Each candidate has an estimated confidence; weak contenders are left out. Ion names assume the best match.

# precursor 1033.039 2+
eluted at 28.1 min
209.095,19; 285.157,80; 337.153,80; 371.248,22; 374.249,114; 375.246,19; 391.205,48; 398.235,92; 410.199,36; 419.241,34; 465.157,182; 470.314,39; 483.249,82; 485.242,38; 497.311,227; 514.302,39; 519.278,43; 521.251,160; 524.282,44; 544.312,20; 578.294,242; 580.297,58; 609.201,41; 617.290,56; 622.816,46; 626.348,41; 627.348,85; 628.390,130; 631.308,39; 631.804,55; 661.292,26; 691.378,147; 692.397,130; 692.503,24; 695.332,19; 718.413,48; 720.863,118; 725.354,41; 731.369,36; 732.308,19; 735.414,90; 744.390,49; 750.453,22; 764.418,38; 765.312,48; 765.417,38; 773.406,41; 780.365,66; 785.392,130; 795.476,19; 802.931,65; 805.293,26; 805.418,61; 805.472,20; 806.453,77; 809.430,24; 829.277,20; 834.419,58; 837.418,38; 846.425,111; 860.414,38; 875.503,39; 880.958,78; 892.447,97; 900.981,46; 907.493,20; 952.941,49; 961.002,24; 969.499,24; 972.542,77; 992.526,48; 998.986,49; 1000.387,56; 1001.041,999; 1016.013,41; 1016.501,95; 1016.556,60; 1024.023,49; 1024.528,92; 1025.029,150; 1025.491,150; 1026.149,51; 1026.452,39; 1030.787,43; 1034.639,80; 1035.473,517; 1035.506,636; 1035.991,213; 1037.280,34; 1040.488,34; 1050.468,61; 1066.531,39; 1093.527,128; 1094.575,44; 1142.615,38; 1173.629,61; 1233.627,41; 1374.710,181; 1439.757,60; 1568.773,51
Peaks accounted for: 1001.041 -> precursor-64(2+), 578.294 -> y5, 497.311 -> b5, 1374.710 -> b13, 1025.029 -> precursor-17(2+) isotope, 691.378 -> y6, 1093.527 -> b10, 846.425 -> b16(2+), 892.447 -> b8, 398.235 -> b4, 1024.528 -> precursor-17(2+), 285.157 -> internal GQV, 972.542 -> y9, 1173.629 -> y11, 1439.757 -> y13, 834.419 -> y15(2+), 1568.773 -> y14, 744.390 -> b14(2+), 1024.023 -> precursor-18(2+), 626.348 -> b6, 631.308 -> b12(2+), 875.503 -> y8, 837.418 -> b16-18(2+)
Putative IDs:
- IGQVVEHESNPAILGM(+15.99)INK (prob. 50%)
- LGQVVEHESNPAILGM(+15.99)INK (prob. 50%)
Leucine and isoleucine cannot be told apart here.
Observed mass: 2064.063 Da

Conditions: The sample originates from Flavobacterium sp. F52. Whole-cell proteomics of Flavobacterium strains grown on xyloglucan versus glucose as sole carbon source to identify the machinery for xyloglucan utilisation. Triplicate cultures were compared by label-free quantification, revealing an induced polysaccharide utilisation locus (XyGUL). Sample conditions: strain: DSM2064 (UW101); material: whole cells; medium: minimal A medium with xyloglucan. The proteins underwent trypsin digestion. Spectrometer: Orbitrap Fusion.